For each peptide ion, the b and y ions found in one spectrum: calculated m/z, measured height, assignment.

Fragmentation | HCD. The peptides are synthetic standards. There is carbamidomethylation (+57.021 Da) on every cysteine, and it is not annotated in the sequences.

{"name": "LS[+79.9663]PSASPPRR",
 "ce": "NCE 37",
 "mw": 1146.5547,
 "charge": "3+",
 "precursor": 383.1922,
 "mz": [175.119, 214.640, 263.166, 281.090, 306.682, 331.220, 385.717, 428.273, 434.243, 525.326, 612.358, 683.395, 770.427],
 "height": [1.00, 0.03, 0.40, 0.09, 0.28, 0.03, 0.88, 0.14, 0.26, 0.38, 0.22, 0.14, 0.25],
 "annotation": ["y(1)", "y(3) 2+", "y(4) 2+", "b(2)", "y(5) 2+", "y(2)", "y(7) 2+", "y(3)", "y(8) 2+", "y(4)", "y(5)", "y(6)", "y(7)"]}

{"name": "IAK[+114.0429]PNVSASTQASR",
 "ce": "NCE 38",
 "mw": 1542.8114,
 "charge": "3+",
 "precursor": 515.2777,
 "mz": [175.119, 185.128, 262.151, 281.651, 319.685, 333.188, 369.219, 427.266, 461.247, 524.319, 559.283, 562.294, 638.362, 649.326, 680.352, 720.363, 737.430, 807.396, 824.462, 895.500, 906.464, 1020.507, 1117.560],
 "height": [0.21, 0.18, 0.12, 0.02, 0.02, 0.34, 0.02, 0.56, 0.43, 0.02, 0.02, 0.45, 0.17, 1.00, 0.02, 0.80, 0.09, 0.77, 0.03, 0.01, 0.07, 0.05, 0.16],
 "annotation": ["y(1)", "b(2)", "y(2)", "y(5) 2+", "b(5) 2+", "y(3)", "b(6) 2+", "b(3)", "y(4)", "b(4)", "y(11) 2+", "y(5)", "b(5)", "y(6)", "y(12) 2+", "y(7)", "b(6)", "y(8)", "b(7)", "b(8)", "y(9)", "y(10)", "y(11)"]}

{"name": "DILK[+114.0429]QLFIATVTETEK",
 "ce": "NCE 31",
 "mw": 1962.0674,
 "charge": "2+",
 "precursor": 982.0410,
 "mz": [147.113, 229.118, 342.202, 377.203, 506.246, 584.340, 607.293, 706.362, 712.399, 807.409, 811.443, 825.483, 867.985, 878.447, 972.551, 991.531, 1085.635, 1138.599, 1251.683, 1379.742],
 "height": [0.12, 0.44, 0.22, 0.24, 0.11, 0.30, 0.36, 0.13, 0.18, 0.32, 0.44, 0.15, 0.18, 0.88, 0.14, 0.67, 0.14, 1.00, 0.71, 0.72],
 "annotation": ["y(1)", "b(2)", "b(3)", "y(3)", "y(4)", "b(4)", "y(5)", "y(6)", "b(5)", "y(7)", "y(13) 2+", "b(6)", "y(14) 2+", "y(8)", "b(7)", "y(9)", "b(8)", "y(10)", "y(11)", "y(12)"]}

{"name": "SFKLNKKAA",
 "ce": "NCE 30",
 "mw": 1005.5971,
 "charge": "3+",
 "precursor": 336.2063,
 "mz": [161.092, 235.108, 266.166, 289.187, 322.708, 386.756, 417.282, 423.763, 459.282, 460.290, 476.287, 531.325, 644.409, 772.504],
 "height": [0.32, 0.08, 0.04, 0.46, 0.12, 1.00, 0.24, 0.04, 0.04, 0.58, 0.10, 0.28, 0.48, 0.06],
 "annotation": ["y(2)", "b(2)", "y(5) 2+", "y(3)", "y(6) 2+", "y(7) 2+", "y(4)", "b(7) 2+", "b(8) 2+", "y(8) 2+", "b(4)", "y(5)", "y(6)", "y(7)"]}

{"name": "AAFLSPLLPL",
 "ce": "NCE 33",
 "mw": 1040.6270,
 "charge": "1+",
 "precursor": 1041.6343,
 "mz": [229.155, 290.150, 342.239, 403.234, 490.266, 552.376, 587.319, 700.403, 813.487, 910.540],
 "height": [1.00, 0.72, 0.27, 0.20, 0.42, 0.18, 0.36, 0.43, 0.15, 0.11],
 "annotation": ["y(2)", "b(3)", "y(3)", "b(4)", "b(5)", "y(5)", "b(6)", "b(7)", "b(8)", "b(9)"]}

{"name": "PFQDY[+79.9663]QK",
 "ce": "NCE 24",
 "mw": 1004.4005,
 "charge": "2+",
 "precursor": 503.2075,
 "mz": [147.113, 245.128, 275.171, 373.187, 381.147, 454.681, 488.214, 518.201, 633.228, 731.244, 761.287, 859.302, 908.355],
 "height": [0.17, 0.64, 0.02, 0.19, 0.02, 0.19, 0.32, 0.41, 0.46, 0.10, 0.42, 0.13, 1.00],
 "annotation": ["y(1)", "b(2)", "y(2)", "b(3)", "y(5) 2+", "y(6) 2+", "b(4)", "y(3)", "y(4)", "b(5)", "y(5)", "b(6)", "y(6)"]}

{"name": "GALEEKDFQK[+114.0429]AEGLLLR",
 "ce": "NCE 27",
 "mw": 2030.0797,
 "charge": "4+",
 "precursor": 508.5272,
 "mz": [129.066, 144.605, 175.119, 201.147, 242.150, 257.689, 286.200, 288.203, 371.193, 372.182, 386.240, 401.287, 445.716, 500.235, 507.309, 509.746, 511.291, 514.371, 554.305, 571.393, 597.320, 628.330, 630.815, 635.014, 644.872, 666.333, 700.435, 702.386, 730.854, 743.357, 766.433, 771.472, 815.907, 830.954, 890.425, 895.476, 1013.610, 1018.484],
 "height": [0.32, 0.01, 0.15, 0.12, 0.18, 0.02, 0.03, 0.51, 0.07, 0.04, 0.02, 0.95, 0.05, 0.07, 0.35, 0.02, 0.02, 0.17, 0.17, 1.00, 0.50, 0.03, 0.03, 0.84, 0.08, 0.03, 0.75, 0.04, 0.03, 0.09, 0.15, 0.58, 0.06, 0.29, 0.19, 0.14, 0.08, 0.05],
 "annotation": ["b(2)", "y(2) 2+", "y(1)", "y(3) 2+", "b(3)", "y(4) 2+", "y(5) 2+", "y(2)", "b(4)", "b(7) 2+", "y(7) 2+", "y(3)", "b(8) 2+", "b(5)", "y(8) 2+", "b(9) 2+", "y(12) 3+", "y(4)", "y(13) 3+", "y(5)", "y(14) 3+", "b(6)", "b(10) 2+", "y(15) 3+", "y(10) 2+", "b(11) 2+", "y(6)", "y(11) 2+", "b(12) 2+", "b(7)", "y(12) 2+", "y(7)", "b(14) 2+", "y(13) 2+", "b(8)", "y(14) 2+", "y(8)", "b(9)"]}

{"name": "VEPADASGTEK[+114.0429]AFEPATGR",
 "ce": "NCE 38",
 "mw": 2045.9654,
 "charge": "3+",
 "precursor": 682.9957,
 "mz": [175.119, 229.118, 232.140, 251.143, 333.188, 404.225, 501.278, 583.272, 630.321, 670.304, 777.389, 848.426, 1090.564, 1219.607, 1320.654, 1377.676, 1464.708, 1535.745],
 "height": [0.06, 0.14, 0.05, 0.05, 0.06, 0.07, 1.00, 0.01, 0.23, 0.01, 0.41, 0.38, 0.09, 0.05, 0.03, 0.07, 0.05, 0.01],
 "annotation": ["y(1)", "b(2)", "y(2)", "y(5) 2+", "y(3)", "y(4)", "y(5)", "b(6)", "y(6)", "b(7)", "y(7)", "y(8)", "y(9)", "y(10)", "y(11)", "y(12)", "y(13)", "y(14)"]}

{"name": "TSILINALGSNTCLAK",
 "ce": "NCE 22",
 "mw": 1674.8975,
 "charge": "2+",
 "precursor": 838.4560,
 "mz": [147.113, 189.087, 218.150, 302.171, 331.234, 415.255, 491.265, 528.339, 592.312, 642.382, 687.874, 706.355, 713.419, 744.416, 793.387, 826.503, 850.409, 883.525, 963.493, 970.557, 1034.530, 1148.573, 1185.647, 1261.657, 1345.678, 1374.741, 1458.762, 1529.799],
 "height": [0.09, 0.01, 0.10, 0.12, 0.04, 0.35, 0.07, 0.27, 0.06, 0.06, 0.10, 0.08, 0.24, 0.07, 0.22, 0.18, 1.00, 0.07, 0.49, 0.02, 0.24, 0.63, 0.02, 0.22, 0.02, 0.07, 0.03, 0.04],
 "annotation": ["y(1)", "b(2)", "y(2)", "b(3)", "y(3)", "b(4)", "y(4)", "b(5)", "y(5)", "b(6)", "y(13) 2+", "y(6)", "b(7)", "y(14) 2+", "y(7)", "b(8)", "y(8)", "b(9)", "y(9)", "b(10)", "y(10)", "y(11)", "b(12)", "y(12)", "b(13)", "y(13)", "b(14)", "b(15)"]}

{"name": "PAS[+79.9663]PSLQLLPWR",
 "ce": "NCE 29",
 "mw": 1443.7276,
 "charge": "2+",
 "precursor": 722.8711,
 "mz": [169.097, 175.119, 336.096, 361.198, 458.251, 555.327, 571.335, 633.264, 684.419, 761.323, 812.478, 874.407, 925.562, 987.491, 1012.594, 1109.647, 1276.645, 1347.682],
 "height": [0.14, 0.09, 0.61, 0.03, 1.00, 0.12, 0.33, 0.03, 0.34, 0.03, 0.43, 0.06, 0.20, 0.12, 0.11, 0.77, 0.07, 0.04],
 "annotation": ["b(2)", "y(1)", "b(3)", "y(2)", "y(3)", "y(9) 2+", "y(4)", "b(6)", "y(5)", "b(7)", "y(6)", "b(8)", "y(7)", "b(9)", "y(8)", "y(9)", "y(10)", "y(11)"]}

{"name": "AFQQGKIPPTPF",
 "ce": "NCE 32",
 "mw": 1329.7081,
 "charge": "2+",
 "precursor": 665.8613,
 "mz": [166.086, 219.113, 263.139, 347.171, 364.187, 461.239, 475.230, 532.251, 558.292, 660.346, 671.376, 773.430, 856.493, 870.483, 967.536, 984.551, 1068.584, 1112.610],
 "height": [0.11, 0.10, 1.00, 0.09, 0.06, 0.03, 0.05, 0.06, 0.72, 0.08, 0.03, 0.41, 0.11, 0.03, 0.06, 0.04, 0.10, 0.01],
 "annotation": ["y(1)", "b(2)", "y(2)", "b(3)", "y(3)", "y(4)", "b(4)", "b(5)", "y(5)", "b(6)", "y(6)", "b(7)", "y(8)", "b(8)", "b(9)", "y(9)", "b(10)", "y(10)"]}

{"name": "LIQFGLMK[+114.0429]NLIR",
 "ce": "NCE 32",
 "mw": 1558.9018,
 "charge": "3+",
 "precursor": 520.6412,
 "mz": [175.119, 227.175, 288.203, 355.234, 379.238, 401.287, 444.758, 501.300, 515.330, 529.811, 559.324, 603.345, 667.374, 757.468, 888.508, 1001.592, 1058.614, 1205.682],
 "height": [0.35, 1.00, 0.28, 0.14, 0.09, 0.17, 0.26, 0.10, 0.72, 0.16, 0.07, 0.31, 0.14, 0.77, 0.64, 0.14, 0.63, 0.25],
 "annotation": ["y(1)", "b(2)", "y(2)", "b(3)", "y(5) 2+", "y(3)", "y(6) 2+", "y(7) 2+", "y(4)", "y(8) 2+", "b(5)", "y(9) 2+", "y(10) 2+", "y(5)", "y(6)", "y(7)", "y(8)", "y(9)"]}